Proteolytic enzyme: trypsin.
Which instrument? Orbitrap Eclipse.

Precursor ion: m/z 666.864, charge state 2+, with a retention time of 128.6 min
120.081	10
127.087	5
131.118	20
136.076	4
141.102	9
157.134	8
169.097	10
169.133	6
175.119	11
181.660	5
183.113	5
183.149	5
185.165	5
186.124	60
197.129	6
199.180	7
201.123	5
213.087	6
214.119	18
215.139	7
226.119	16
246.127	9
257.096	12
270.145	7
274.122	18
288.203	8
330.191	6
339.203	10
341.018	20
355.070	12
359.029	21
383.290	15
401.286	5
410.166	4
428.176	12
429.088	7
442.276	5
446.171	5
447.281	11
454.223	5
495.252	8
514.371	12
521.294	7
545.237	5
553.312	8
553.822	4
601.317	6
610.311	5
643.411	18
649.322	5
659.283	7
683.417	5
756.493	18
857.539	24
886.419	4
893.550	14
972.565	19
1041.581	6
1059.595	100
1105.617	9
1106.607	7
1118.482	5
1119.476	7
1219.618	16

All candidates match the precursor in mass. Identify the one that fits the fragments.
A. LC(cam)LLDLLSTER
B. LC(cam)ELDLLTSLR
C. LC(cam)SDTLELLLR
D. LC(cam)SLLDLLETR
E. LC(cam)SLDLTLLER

C

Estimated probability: 99%
Peak assignments: 175.12 y1 | 246.13 a2 | 274.12 b2 | 288.20 y2 | 401.29 y3 | 514.37 y4 | 521.29 y9-18^2+ | 601.32 y10-18^2+ | 610.31 y10^2+ | 643.41 y5 | 756.49 y6 | 857.54 y7 | 972.57 y8 | 1041.58 y9-18 | 1059.60 y9 | 1219.62 y10